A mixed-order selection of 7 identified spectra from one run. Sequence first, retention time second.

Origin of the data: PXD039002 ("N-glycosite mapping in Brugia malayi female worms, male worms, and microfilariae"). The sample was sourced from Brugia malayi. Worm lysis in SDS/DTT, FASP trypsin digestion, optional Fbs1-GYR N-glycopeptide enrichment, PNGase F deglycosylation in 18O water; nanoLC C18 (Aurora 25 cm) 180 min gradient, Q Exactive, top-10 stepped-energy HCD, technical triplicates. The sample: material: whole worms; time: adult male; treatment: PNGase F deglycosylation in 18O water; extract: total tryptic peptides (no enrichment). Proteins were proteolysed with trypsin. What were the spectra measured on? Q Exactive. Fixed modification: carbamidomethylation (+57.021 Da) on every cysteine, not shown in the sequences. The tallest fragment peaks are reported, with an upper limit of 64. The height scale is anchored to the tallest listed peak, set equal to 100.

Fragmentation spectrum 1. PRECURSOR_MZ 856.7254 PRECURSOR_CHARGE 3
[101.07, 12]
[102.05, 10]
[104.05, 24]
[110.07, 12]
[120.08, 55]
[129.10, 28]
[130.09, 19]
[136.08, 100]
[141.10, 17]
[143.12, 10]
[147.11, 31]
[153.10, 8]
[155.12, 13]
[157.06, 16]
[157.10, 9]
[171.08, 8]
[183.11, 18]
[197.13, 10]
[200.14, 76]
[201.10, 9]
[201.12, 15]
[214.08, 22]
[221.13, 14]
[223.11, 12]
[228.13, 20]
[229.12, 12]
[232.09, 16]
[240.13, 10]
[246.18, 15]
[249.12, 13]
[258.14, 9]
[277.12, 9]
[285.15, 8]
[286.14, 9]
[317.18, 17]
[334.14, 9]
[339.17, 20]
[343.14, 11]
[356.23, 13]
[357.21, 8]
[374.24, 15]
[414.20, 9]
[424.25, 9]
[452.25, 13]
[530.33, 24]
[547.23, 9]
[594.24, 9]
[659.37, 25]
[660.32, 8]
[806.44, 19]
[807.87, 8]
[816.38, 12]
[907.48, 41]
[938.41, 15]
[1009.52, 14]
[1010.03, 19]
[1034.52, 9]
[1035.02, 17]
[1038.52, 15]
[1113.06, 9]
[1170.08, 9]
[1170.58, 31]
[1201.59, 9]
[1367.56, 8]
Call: SSGLSDLYDPMNSYMTFEGVQVK, probability 99%
Matched peaks:
[101.07, 12] <imm(Q)>
[102.05, 10] <imm(E)>
[104.05, 24] <imm(M)>
[110.07, 12] <n/a>
[120.08, 55] <imm(F)>
[129.10, 28] <y1-H2O>
[130.09, 19] <y1-NH3>
[136.08, 100] <imm(Y)>
[141.10, 17] <n/a>
[143.12, 10] <n/a>
[147.11, 31] <y1>
[153.10, 8] <n/a>
[155.12, 13] <n/a>
[157.06, 16] <b2-H2O>
[157.10, 9] <GV internal>
[171.08, 8] <n/a>
[183.11, 18] <LS-H2O internal>
[197.13, 10] <n/a>
[200.14, 76] <VQ-CO internal>
[201.10, 9] <n/a>
[201.12, 15] <LS internal>
[214.08, 22] <b3-H2O>
[221.13, 14] <TF-CO internal>
[223.11, 12] <n/a>
[228.13, 20] <VQ internal>
[229.12, 12] <DL internal>
[232.09, 16] <b3>
[240.13, 10] <SGL-H2O internal>
[246.18, 15] <y2>
[249.12, 13] <TF internal>
[258.14, 9] <SGL internal>
[277.12, 9] <FE internal>
[285.15, 8] <GVQ internal>
[286.14, 9] <EGV internal>
[317.18, 17] <n/a>
[334.14, 9] <FEG internal>
[339.17, 20] <n/a>
[343.14, 11] <PMN internal>
[356.23, 13] <y3-H2O>
[357.21, 8] <y3-NH3>
[374.24, 15] <y3>
[414.20, 9] <b5-H2O>
[424.25, 9] <n/a>
[452.25, 13] <n/a>
[530.33, 24] <y5>
[547.23, 9] <b6>
[594.24, 9] <n/a>
[659.37, 25] <y6>
[660.32, 8] <b7>
[806.44, 19] <y7>
[807.87, 8] <n/a>
[816.38, 12] <n/a>
[907.48, 41] <y8>
[938.41, 15] <b9>
[1009.52, 14] <n/a>
[1010.03, 19] <n/a>
[1034.52, 9] <n/a>
[1035.02, 17] <n/a>
[1038.52, 15] <y9>
[1113.06, 9] <n/a>
[1170.08, 9] <n/a>
[1170.58, 31] <n/a>
[1201.59, 9] <y10>
[1367.56, 8] <b13>
RT (min): 154.8

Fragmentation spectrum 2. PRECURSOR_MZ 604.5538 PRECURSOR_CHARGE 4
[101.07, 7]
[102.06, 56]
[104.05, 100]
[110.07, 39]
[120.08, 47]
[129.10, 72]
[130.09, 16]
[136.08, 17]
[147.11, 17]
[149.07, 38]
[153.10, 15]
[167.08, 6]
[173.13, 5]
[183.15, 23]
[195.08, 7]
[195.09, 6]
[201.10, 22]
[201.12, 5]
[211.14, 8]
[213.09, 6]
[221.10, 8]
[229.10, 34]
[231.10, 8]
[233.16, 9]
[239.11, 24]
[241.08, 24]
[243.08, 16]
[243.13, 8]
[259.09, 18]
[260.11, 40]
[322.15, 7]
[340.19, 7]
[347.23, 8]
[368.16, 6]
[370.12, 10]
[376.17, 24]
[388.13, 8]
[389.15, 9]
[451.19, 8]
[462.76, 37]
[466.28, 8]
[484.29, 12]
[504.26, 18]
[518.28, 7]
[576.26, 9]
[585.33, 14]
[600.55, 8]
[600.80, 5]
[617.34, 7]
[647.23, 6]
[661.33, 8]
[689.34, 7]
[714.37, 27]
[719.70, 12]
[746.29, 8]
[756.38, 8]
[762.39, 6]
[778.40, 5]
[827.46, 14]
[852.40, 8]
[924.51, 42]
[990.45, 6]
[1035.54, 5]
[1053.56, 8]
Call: MQEEEVKPMFIEPLETHTVK, probability 99%
Matched peaks:
[101.07, 7] <imm(Q)>
[102.06, 56] <imm(E)>
[104.05, 100] <imm(M)>
[110.07, 39] <imm(H)>
[120.08, 47] <imm(F)>
[129.10, 72] <y1-H2O>
[130.09, 16] <y1-NH3>
[136.08, 17] <n/a>
[147.11, 17] <y1>
[149.07, 38] <n/a>
[153.10, 15] <n/a>
[167.08, 6] <n/a>
[173.13, 5] <TV-CO internal>
[183.15, 23] <PL-CO internal>
[195.08, 7] <n/a>
[195.09, 6] <n/a>
[201.10, 22] <PM-CO internal>
[201.12, 5] <TV internal>
[211.14, 8] <PL internal>
[213.09, 6] <ET-H2O internal>
[221.10, 8] <TH-H2O internal>
[229.10, 34] <PM internal>
[231.10, 8] <ET internal>
[233.16, 9] <n/a>
[239.11, 24] <TH internal>
[241.08, 24] <EE-H2O internal>
[243.08, 16] <b2-NH3>
[243.13, 8] <IE internal>
[259.09, 18] <EE internal>
[260.11, 40] <b2>
[322.15, 7] <n/a>
[340.19, 7] <IEP internal>
[347.23, 8] <y3>
[368.16, 6] <ETH internal>
[370.12, 10] <EEE-H2O internal>
[376.17, 24] <PMF internal>
[388.13, 8] <EEE internal>
[389.15, 9] <b3>
[451.19, 8] <n/a>
[462.76, 37] <y8 2+>
[466.28, 8] <y4-H2O>
[484.29, 12] <y4>
[504.26, 18] <KPMF internal>
[518.28, 7] <y9-H2O 2+>
[576.26, 9] <n/a>
[585.33, 14] <y5>
[600.55, 8] <n/a>
[600.80, 5] <n/a>
[617.34, 7] <n/a>
[647.23, 6] <b5>
[661.33, 8] <n/a>
[689.34, 7] <n/a>
[714.37, 27] <y6>
[719.70, 12] <n/a>
[746.29, 8] <n/a>
[756.38, 8] <n/a>
[762.39, 6] <n/a>
[778.40, 5] <n/a>
[827.46, 14] <y7>
[852.40, 8] <n/a>
[924.51, 42] <y8>
[990.45, 6] <n/a>
[1035.54, 5] <y9-H2O>
[1053.56, 8] <y9>
RT (min): 161.1

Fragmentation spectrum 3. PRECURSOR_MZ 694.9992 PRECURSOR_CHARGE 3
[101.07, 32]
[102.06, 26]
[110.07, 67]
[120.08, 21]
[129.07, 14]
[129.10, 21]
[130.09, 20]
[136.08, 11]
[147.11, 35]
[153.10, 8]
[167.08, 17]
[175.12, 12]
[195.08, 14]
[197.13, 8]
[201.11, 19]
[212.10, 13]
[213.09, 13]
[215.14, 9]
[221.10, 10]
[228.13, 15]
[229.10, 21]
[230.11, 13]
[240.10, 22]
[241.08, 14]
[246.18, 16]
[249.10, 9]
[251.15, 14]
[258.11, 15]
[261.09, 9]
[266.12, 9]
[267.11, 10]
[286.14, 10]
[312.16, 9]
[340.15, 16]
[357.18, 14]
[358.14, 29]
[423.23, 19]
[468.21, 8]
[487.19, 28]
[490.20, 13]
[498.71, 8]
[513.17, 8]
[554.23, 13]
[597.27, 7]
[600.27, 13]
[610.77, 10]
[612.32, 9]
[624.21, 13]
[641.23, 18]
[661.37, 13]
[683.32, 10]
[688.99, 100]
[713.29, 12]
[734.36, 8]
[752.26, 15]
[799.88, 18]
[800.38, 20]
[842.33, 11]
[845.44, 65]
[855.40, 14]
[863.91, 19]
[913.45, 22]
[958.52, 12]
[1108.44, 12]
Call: QEVQMDEHQIPMEELVK, probability 99%
Matched peaks:
[101.07, 32] <a1>
[102.06, 26] <imm(E)>
[110.07, 67] <imm(H)>
[120.08, 21] <n/a>
[129.07, 14] <n/a>
[129.10, 21] <y1-H2O>
[130.09, 20] <y1-NH3>
[136.08, 11] <n/a>
[147.11, 35] <y1>
[153.10, 8] <n/a>
[167.08, 17] <n/a>
[175.12, 12] <n/a>
[195.08, 14] <n/a>
[197.13, 8] <n/a>
[201.11, 19] <PM-CO internal>
[212.10, 13] <n/a>
[213.09, 13] <n/a>
[215.14, 9] <n/a>
[221.10, 10] <n/a>
[228.13, 15] <VQ internal>
[229.10, 21] <PM internal>
[230.11, 13] <a2>
[240.10, 22] <b2-H2O>
[241.08, 14] <b2-NH3>
[246.18, 16] <y2>
[249.10, 9] <EH-H2O internal>
[251.15, 14] <n/a>
[258.11, 15] <b2>
[261.09, 9] <ME internal>
[266.12, 9] <HQ internal>
[267.11, 10] <EH internal>
[286.14, 10] <n/a>
[312.16, 9] <n/a>
[340.15, 16] <b3-NH3>
[357.18, 14] <b3>
[358.14, 29] <PME internal>
[423.23, 19] <y7 2+>
[468.21, 8] <b4-NH3>
[487.19, 28] <PMEE internal>
[490.20, 13] <b8-H2O 2+>
[498.71, 8] <n/a>
[513.17, 8] <MDEH internal>
[554.23, 13] <b9-H2O 2+>
[597.27, 7] <n/a>
[600.27, 13] <PMEEL internal>
[610.77, 10] <b10-H2O 2+>
[612.32, 9] <y10 2+>
[624.21, 13] <n/a>
[641.23, 18] <n/a>
[661.37, 13] <n/a>
[683.32, 10] <n/a>
[688.99, 100] <precursor-H2O 3+>
[713.29, 12] <b6-H2O>
[734.36, 8] <y12 2+>
[752.26, 15] <n/a>
[799.88, 18] <y13 2+>
[800.38, 20] <y13 2+ iso1>
[842.33, 11] <b7-H2O>
[845.44, 65] <y7>
[855.40, 14] <y14-NH3 2+>
[863.91, 19] <y14 2+>
[913.45, 22] <y15 2+>
[958.52, 12] <y8>
[1108.44, 12] <b9-NH3>
RT (min): 145.1

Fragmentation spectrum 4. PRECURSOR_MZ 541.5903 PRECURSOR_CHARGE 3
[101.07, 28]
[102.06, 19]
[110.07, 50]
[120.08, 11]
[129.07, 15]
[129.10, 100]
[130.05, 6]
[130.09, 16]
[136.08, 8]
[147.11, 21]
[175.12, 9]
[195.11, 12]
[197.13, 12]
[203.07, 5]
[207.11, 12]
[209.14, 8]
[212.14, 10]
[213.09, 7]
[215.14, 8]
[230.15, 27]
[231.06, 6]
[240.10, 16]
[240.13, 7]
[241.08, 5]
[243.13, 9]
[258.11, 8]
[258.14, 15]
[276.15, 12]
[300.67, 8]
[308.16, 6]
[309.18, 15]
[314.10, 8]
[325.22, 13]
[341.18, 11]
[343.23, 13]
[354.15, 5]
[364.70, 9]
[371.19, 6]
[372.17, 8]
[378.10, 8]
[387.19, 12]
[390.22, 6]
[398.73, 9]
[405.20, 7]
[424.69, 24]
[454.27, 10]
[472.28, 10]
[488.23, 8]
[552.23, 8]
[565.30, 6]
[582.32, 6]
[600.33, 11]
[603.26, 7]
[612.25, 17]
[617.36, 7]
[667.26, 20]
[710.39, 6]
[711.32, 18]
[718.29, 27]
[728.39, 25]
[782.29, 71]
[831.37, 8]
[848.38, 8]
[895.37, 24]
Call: TKIEQQLDDM(+15.99)EEK, probability 99%
Matched peaks:
[101.07, 28] <imm(Q)>
[102.06, 19] <imm(E)>
[110.07, 50] <n/a>
[120.08, 11] <n/a>
[129.07, 15] <n/a>
[129.10, 100] <y1-H2O>
[130.05, 6] <n/a>
[130.09, 16] <y1-NH3>
[136.08, 8] <n/a>
[147.11, 21] <y1>
[175.12, 9] <n/a>
[195.11, 12] <n/a>
[197.13, 12] <n/a>
[203.07, 5] <n/a>
[207.11, 12] <n/a>
[209.14, 8] <n/a>
[212.14, 10] <b2-H2O>
[213.09, 7] <n/a>
[215.14, 8] <n/a>
[230.15, 27] <b2>
[231.06, 6] <n/a>
[240.10, 16] <n/a>
[240.13, 7] <n/a>
[241.08, 5] <n/a>
[243.13, 9] <n/a>
[258.11, 8] <n/a>
[258.14, 15] <y2-H2O>
[276.15, 12] <y2>
[300.67, 8] <b5 2+>
[308.16, 6] <n/a>
[309.18, 15] <n/a>
[314.10, 8] <n/a>
[325.22, 13] <b3-H2O>
[341.18, 11] <n/a>
[343.23, 13] <b3>
[354.15, 5] <n/a>
[364.70, 9] <b6 2+>
[371.19, 6] <IEQ internal>
[372.17, 8] <n/a>
[378.10, 8] <DDM(+15.99) internal>
[387.19, 12] <y3-H2O>
[390.22, 6] <n/a>
[398.73, 9] <n/a>
[405.20, 7] <y3>
[424.69, 24] <n/a>
[454.27, 10] <b4-H2O>
[472.28, 10] <b4>
[488.23, 8] <y4-CH4SO>
[552.23, 8] <y4>
[565.30, 6] <n/a>
[582.32, 6] <b5-H2O>
[600.33, 11] <b5>
[603.26, 7] <y5-CH4SO>
[612.25, 17] <n/a>
[617.36, 7] <n/a>
[667.26, 20] <y5>
[710.39, 6] <b6-H2O>
[711.32, 18] <n/a>
[718.29, 27] <y6-CH4SO>
[728.39, 25] <b6>
[782.29, 71] <y6>
[831.37, 8] <y7-CH4SO>
[848.38, 8] <n/a>
[895.37, 24] <y7>
RT (min): 136.0

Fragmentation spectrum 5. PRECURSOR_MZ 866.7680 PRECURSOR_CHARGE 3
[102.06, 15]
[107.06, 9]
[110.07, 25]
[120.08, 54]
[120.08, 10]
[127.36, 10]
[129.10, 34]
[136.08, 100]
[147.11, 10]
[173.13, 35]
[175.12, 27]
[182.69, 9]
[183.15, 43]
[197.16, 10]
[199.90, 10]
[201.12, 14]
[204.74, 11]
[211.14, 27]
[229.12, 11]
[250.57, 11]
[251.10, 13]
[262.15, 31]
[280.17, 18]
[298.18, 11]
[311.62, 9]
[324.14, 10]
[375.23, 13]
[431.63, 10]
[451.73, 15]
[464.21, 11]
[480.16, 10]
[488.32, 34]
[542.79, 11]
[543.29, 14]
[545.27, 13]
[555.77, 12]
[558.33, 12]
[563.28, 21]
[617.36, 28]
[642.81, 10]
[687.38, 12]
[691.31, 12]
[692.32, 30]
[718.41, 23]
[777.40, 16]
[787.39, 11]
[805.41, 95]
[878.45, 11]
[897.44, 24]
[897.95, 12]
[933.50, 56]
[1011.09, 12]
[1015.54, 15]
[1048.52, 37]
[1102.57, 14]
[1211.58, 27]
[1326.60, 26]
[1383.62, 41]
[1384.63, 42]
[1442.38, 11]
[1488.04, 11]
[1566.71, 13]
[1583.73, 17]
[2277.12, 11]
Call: YGDKVEIPISLGDYDSQTELLSR, probability 99%
Matched peaks:
[102.06, 15] <imm(E)>
[107.06, 9] <n/a>
[110.07, 25] <n/a>
[120.08, 54] <n/a>
[120.08, 10] <n/a>
[127.36, 10] <n/a>
[129.10, 34] <n/a>
[136.08, 100] <imm(Y)>
[147.11, 10] <n/a>
[173.13, 35] <IS-CO internal>
[175.12, 27] <y1>
[182.69, 9] <n/a>
[183.15, 43] <IP-CO internal>
[197.16, 10] <n/a>
[199.90, 10] <n/a>
[201.12, 14] <IS internal>
[204.74, 11] <n/a>
[211.14, 27] <IP internal>
[229.12, 11] <VE internal>
[250.57, 11] <n/a>
[251.10, 13] <n/a>
[262.15, 31] <y2>
[280.17, 18] <PIS-H2O internal>
[298.18, 11] <PIS internal>
[311.62, 9] <n/a>
[324.14, 10] <n/a>
[375.23, 13] <y3>
[431.63, 10] <n/a>
[451.73, 15] <b8 2+>
[464.21, 11] <b4>
[480.16, 10] <n/a>
[488.32, 34] <y4>
[542.79, 11] <b10-H2O 2+>
[543.29, 14] <b10-H2O 2+ iso1>
[545.27, 13] <b5-H2O>
[555.77, 12] <n/a>
[558.33, 12] <n/a>
[563.28, 21] <b5>
[617.36, 28] <y5>
[642.81, 10] <n/a>
[687.38, 12] <n/a>
[691.31, 12] <n/a>
[692.32, 30] <b6>
[718.41, 23] <y6>
[777.40, 16] <n/a>
[787.39, 11] <b7-H2O>
[805.41, 95] <b7>
[878.45, 11] <n/a>
[897.44, 24] <y16 2+>
[897.95, 12] <n/a>
[933.50, 56] <y8>
[1011.09, 12] <n/a>
[1015.54, 15] <b9>
[1048.52, 37] <y9>
[1102.57, 14] <b10>
[1211.58, 27] <y10>
[1326.60, 26] <y11>
[1383.62, 41] <y12>
[1384.63, 42] <y12 iso1>
[1442.38, 11] <n/a>
[1488.04, 11] <n/a>
[1566.71, 13] <y14-NH3>
[1583.73, 17] <y14>
[2277.12, 11] <n/a>
RT (min): 156.1

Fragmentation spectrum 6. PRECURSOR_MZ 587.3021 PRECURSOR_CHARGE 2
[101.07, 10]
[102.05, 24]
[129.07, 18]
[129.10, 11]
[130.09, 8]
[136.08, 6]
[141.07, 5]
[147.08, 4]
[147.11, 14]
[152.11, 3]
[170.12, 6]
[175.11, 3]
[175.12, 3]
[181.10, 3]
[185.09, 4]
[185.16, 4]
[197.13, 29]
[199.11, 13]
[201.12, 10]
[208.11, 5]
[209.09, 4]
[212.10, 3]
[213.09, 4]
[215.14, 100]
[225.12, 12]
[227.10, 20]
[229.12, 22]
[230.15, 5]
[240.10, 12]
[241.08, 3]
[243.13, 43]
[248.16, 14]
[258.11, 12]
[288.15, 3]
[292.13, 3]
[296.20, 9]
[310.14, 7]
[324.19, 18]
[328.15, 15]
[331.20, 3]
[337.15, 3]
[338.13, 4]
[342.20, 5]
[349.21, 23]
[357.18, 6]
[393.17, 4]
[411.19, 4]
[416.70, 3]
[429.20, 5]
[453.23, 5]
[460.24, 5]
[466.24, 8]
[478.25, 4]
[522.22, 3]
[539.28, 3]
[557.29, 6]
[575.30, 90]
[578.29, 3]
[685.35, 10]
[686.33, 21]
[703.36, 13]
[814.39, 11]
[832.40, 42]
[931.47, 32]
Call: ELVEQPETTK, probability 99%
Matched peaks:
[101.07, 10] <imm(Q)>
[102.05, 24] <a1>
[129.07, 18] <n/a>
[129.10, 11] <y1-H2O>
[130.09, 8] <y1-NH3>
[136.08, 6] <n/a>
[141.07, 5] <n/a>
[147.08, 4] <n/a>
[147.11, 14] <y1>
[152.11, 3] <n/a>
[170.12, 6] <n/a>
[175.11, 3] <n/a>
[175.12, 3] <n/a>
[181.10, 3] <n/a>
[185.09, 4] <n/a>
[185.16, 4] <n/a>
[197.13, 29] <n/a>
[199.11, 13] <PE-CO internal>
[201.12, 10] <VE-CO internal>
[208.11, 5] <n/a>
[209.09, 4] <PE-H2O internal>
[212.10, 3] <n/a>
[213.09, 4] <n/a>
[215.14, 100] <a2>
[225.12, 12] <b2-H2O>
[227.10, 20] <PE internal>
[229.12, 22] <VE internal>
[230.15, 5] <y2-H2O>
[240.10, 12] <EQ-H2O internal>
[241.08, 3] <n/a>
[243.13, 43] <b2>
[248.16, 14] <y2>
[258.11, 12] <EQ internal>
[288.15, 3] <y5 2+>
[292.13, 3] <n/a>
[296.20, 9] <n/a>
[310.14, 7] <PET-H2O internal>
[324.19, 18] <b3-H2O>
[328.15, 15] <PET internal>
[331.20, 3] <y3-H2O>
[337.15, 3] <n/a>
[338.13, 4] <n/a>
[342.20, 5] <b3>
[349.21, 23] <y3>
[357.18, 6] <VEQ internal>
[393.17, 4] <n/a>
[411.19, 4] <n/a>
[416.70, 3] <y7 2+>
[429.20, 5] <PETT internal>
[453.23, 5] <b4-H2O>
[460.24, 5] <y4-H2O>
[466.24, 8] <y8 2+>
[478.25, 4] <y4>
[522.22, 3] <n/a>
[539.28, 3] <n/a>
[557.29, 6] <y5-H2O>
[575.30, 90] <y5>
[578.29, 3] <precursor-H2O 2+>
[685.35, 10] <y6-H2O>
[686.33, 21] <y6-NH3>
[703.36, 13] <y6>
[814.39, 11] <y7-H2O>
[832.40, 42] <y7>
[931.47, 32] <y8>
RT (min): 97.6

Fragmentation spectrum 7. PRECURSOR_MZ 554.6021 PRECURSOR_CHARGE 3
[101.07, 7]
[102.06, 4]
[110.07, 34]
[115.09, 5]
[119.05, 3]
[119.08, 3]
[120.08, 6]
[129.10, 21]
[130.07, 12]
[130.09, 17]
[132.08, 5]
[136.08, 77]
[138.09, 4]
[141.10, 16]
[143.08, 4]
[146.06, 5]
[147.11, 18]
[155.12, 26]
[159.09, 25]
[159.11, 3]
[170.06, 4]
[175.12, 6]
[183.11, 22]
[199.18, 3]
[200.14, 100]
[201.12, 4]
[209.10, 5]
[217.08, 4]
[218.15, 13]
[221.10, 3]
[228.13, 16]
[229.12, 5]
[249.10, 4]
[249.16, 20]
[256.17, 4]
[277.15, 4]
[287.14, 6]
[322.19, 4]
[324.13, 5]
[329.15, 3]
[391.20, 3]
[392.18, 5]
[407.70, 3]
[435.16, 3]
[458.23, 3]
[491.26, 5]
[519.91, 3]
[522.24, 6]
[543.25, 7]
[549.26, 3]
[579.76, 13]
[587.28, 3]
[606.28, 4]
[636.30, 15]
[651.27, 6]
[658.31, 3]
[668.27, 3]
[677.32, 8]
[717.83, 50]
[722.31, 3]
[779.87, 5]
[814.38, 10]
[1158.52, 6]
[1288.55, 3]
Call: NIYLDTQHADSWAK, probability 99%
Matched peaks:
[101.07, 7] <imm(Q)>
[102.06, 4] <n/a>
[110.07, 34] <imm(H)>
[115.09, 5] <n/a>
[119.05, 3] <n/a>
[119.08, 3] <n/a>
[120.08, 6] <n/a>
[129.10, 21] <y1-H2O>
[130.07, 12] <n/a>
[130.09, 17] <y1-NH3>
[132.08, 5] <n/a>
[136.08, 77] <imm(Y)>
[138.09, 4] <n/a>
[141.10, 16] <n/a>
[143.08, 4] <n/a>
[146.06, 5] <n/a>
[147.11, 18] <y1>
[155.12, 26] <n/a>
[159.09, 25] <imm(W)>
[159.11, 3] <n/a>
[170.06, 4] <n/a>
[175.12, 6] <n/a>
[183.11, 22] <n/a>
[199.18, 3] <n/a>
[200.14, 100] <a2>
[201.12, 4] <y2-NH3>
[209.10, 5] <HA internal>
[217.08, 4] <DT internal>
[218.15, 13] <y2>
[221.10, 3] <n/a>
[228.13, 16] <b2>
[229.12, 5] <LD internal>
[249.10, 4] <n/a>
[249.16, 20] <IY-CO internal>
[256.17, 4] <n/a>
[277.15, 4] <IY internal>
[287.14, 6] <n/a>
[322.19, 4] <n/a>
[324.13, 5] <HAD internal>
[329.15, 3] <n/a>
[391.20, 3] <b3>
[392.18, 5] <YLD internal>
[407.70, 3] <y7 2+>
[435.16, 3] <n/a>
[458.23, 3] <n/a>
[491.26, 5] <y4>
[519.91, 3] <n/a>
[522.24, 6] <y9 2+>
[543.25, 7] <n/a>
[549.26, 3] <n/a>
[579.76, 13] <y10 2+>
[587.28, 3] <n/a>
[606.28, 4] <y5>
[636.30, 15] <y11 2+>
[651.27, 6] <n/a>
[658.31, 3] <n/a>
[668.27, 3] <n/a>
[677.32, 8] <y6>
[717.83, 50] <y12 2+>
[722.31, 3] <n/a>
[779.87, 5] <n/a>
[814.38, 10] <y7>
[1158.52, 6] <y10>
[1288.55, 3] <n/a>
RT (min): 142.3